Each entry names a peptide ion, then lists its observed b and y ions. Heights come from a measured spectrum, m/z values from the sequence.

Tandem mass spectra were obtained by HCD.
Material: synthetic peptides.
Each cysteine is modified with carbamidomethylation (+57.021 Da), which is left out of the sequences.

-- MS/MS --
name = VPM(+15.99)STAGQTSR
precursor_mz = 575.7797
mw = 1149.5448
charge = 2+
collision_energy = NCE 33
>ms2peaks
175.119,2 <y1>
197.128,5 <b2>
344.164,2 <b3>
363.199,2 <y3>
477.719,3 <y9²⁺>
491.257,1 <y4>
526.245,100 <y10²⁺>
548.279,11 <y5>
619.316,11 <y6>
720.363,10 <y7>
807.396,29 <y8>
954.431,14 <y9>
1051.484,2 <y10>

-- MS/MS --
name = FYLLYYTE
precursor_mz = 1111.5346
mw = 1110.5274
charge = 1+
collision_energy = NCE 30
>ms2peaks
148.060,3 <y1>
249.108,14 <y2>
311.139,100 <b2>
412.171,5 <y3>
424.223,82 <b3>
537.307,12 <b4>
575.235,3 <y4>
700.370,5 <b5>

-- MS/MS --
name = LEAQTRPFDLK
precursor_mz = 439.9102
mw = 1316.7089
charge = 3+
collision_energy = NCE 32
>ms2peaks
147.113,62 <y1>
243.134,27 <b2>
260.197,100 <y2>
314.171,1 <b3>
375.224,4 <y3>
438.751,3 <y7²⁺>
502.780,6 <y8²⁺>
538.298,45 <y9²⁺>
602.820,34 <y10²⁺>
619.345,7 <y5>
775.446,2 <y6>
876.494,9 <y7>
1004.552,2 <y8>
1058.526,5 <b9>

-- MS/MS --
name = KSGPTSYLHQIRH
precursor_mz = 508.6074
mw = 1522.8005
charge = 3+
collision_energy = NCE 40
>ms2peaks
137.081,2 <b3²⁺>
156.077,40 <y1>
216.134,6 <b2>
273.156,2 <b3>
277.164,12 <y4²⁺>
312.178,18 <y2>
345.693,24 <y5²⁺>
402.235,3 <y6²⁺>
425.262,24 <y3>
483.767,3 <y7²⁺>
486.251,1 <b9²⁺>
527.283,10 <y8²⁺>
553.320,100 <y4>
577.807,9 <y9²⁺>
626.333,10 <y10²⁺>
654.844,12 <y11²⁺>
690.379,76 <y5>
698.360,9 <y12²⁺>
721.352,9 <b7>
803.464,35 <y6>
834.436,6 <b8>
966.527,20 <y7>
971.495,2 <b9>
1053.559,21 <y8>
1154.607,13 <y9>

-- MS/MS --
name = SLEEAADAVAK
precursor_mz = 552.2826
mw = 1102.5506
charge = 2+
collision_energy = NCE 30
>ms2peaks
147.113,6 <y1>
201.123,78 <b2>
218.150,19 <y2>
317.218,6 <y3>
323.182,7 <y7²⁺>
330.166,14 <b3>
388.255,16 <y4>
452.225,3 <y9²⁺>
459.209,7 <b4>
503.282,23 <y5>
508.767,2 <y10²⁺>
574.320,37 <y6>
645.357,55 <y7>
774.399,58 <y8>
886.415,6 <b9>
903.442,100 <y9>

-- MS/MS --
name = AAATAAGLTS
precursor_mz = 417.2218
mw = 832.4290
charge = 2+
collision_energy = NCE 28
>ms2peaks
106.050,90 <y1>
143.081,74 <b2>
207.098,100 <y2>
214.119,17 <b3>
315.166,21 <b4>
320.182,5 <y3>
377.203,3 <y4>
386.203,15 <b5>
448.240,3 <y5>
457.241,5 <b6>
514.262,30 <b7>
620.325,2 <y7>
627.346,13 <b8>
728.394,5 <b9>

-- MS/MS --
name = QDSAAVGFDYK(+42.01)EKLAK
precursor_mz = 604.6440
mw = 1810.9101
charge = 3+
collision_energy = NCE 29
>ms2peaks
147.113,19 <y1>
218.150,16 <y2>
244.093,13 <b2>
331.234,11 <y3>
459.329,8 <y4>
461.274,19 <y7²⁺>
518.787,15 <y8²⁺>
588.372,14 <y5>
592.322,14 <y9²⁺>
620.832,100 <y10²⁺>
670.366,55 <y11²⁺>
705.885,46 <y12²⁺>
741.404,11 <y13²⁺>
758.477,16 <y6>
784.920,17 <y14²⁺>
842.433,9 <y15²⁺>
921.540,16 <y7>
1036.567,23 <y8>
1183.636,4 <y9>
1240.657,21 <y10>

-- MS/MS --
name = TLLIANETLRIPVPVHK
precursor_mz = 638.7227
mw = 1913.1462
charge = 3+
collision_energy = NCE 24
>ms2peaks
147.113,1 <y1>
215.139,39 <b2>
284.172,2 <y2>
328.223,22 <b3>
441.307,5 <b4>
480.293,4 <y4>
512.344,1 <b5>
563.335,7 <b10²⁺>
580.369,2 <y10²⁺>
644.890,2 <y11²⁺>
676.414,9 <y6>
701.912,14 <y12²⁺>
737.430,62 <y13²⁺>
793.972,63 <y14²⁺>
850.515,100 <y15²⁺>